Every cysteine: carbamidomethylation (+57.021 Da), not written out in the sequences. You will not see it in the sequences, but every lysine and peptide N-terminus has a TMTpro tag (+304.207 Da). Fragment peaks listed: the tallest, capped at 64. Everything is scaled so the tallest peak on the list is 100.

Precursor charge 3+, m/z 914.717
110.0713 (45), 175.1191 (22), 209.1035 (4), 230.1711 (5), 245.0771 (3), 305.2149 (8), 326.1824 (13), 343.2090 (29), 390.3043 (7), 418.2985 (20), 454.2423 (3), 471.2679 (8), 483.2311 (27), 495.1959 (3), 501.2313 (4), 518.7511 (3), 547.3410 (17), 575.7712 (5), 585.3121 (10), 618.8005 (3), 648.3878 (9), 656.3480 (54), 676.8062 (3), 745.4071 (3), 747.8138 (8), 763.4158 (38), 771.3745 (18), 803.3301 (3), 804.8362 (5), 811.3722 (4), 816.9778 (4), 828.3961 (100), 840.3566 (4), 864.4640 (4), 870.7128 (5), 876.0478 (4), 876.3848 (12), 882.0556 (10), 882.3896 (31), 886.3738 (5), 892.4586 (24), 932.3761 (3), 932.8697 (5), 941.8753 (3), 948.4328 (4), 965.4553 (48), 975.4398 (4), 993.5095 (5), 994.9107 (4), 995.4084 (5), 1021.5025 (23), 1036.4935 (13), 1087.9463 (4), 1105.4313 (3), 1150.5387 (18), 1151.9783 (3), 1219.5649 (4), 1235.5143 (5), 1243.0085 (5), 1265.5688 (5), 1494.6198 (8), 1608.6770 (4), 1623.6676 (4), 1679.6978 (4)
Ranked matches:
1. IETDEEES[Phospho]CDNAHGDANQPAR | 99%
PTMs: phosphorylation on S8
Monoisotopic mass: 2741.1197 Da
Share of listed intensity explained: 84%
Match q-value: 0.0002
From protein: Remodeling and spacing factor 1 (RSF1, Q96T23)
Location: 1303-1323
Neutral mass: 2741.129 Da
Fragment annotation: 175.1191 y1, 343.2090 y3, 471.2679 y4, 585.3121 y5, 656.3480 y6, 771.3745 y7, 828.3961 y8, 965.4553 y9, 483.2311 y9^2, 1036.4935 y10, 518.7511 y10^2, 575.7712 y11^2, 1265.5688 y12, 418.2985 b1, 547.3410 b2, 648.3878 b3, 763.4158 b4, 892.4586 b5, 1021.5025 b6, 1150.5387 b7, 326.1824 y3-NH3, 454.2423 y4-NH3, 811.3722 y8-NH3, 948.4328 y9-NH3, 747.8138 y14-H3PO4^2, 1623.6676 y15-H3PO4, 745.4071 b4-H2O, 1219.5649 b8-H3PO4, 1494.6198 b10-H3PO4, 1608.6770 b11-H3PO4, 1679.6978 b12-H3PO4, 994.9107 b15-H3PO4^2, 1235.5143 b20-H3PO4^2, 390.3043 a1, 864.4640 a5, 993.5095 a6, 882.0556 precursor-H3PO4^3, 209.1035 internal AH, 245.0771 internal DE, 110.0713 imm H, 305.2149 tag ion, 995.4084 b15-H3PO4^2 iso1

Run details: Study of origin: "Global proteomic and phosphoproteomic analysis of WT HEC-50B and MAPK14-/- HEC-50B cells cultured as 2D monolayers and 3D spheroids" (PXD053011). Material from Homo sapiens was analysed. The sample: strain: HEC-50B; material: cells; time: 12 days culture; extract: phosphopeptides (Fe-NTA enrichment); mixed conditions: wild type and MAPK14 knockout, 2D monolayer and 3D spheroid; fraction: 1. Proteins were cut into peptides with trypsin. Instrument: Orbitrap Exploris 480; fragmentation: HCD.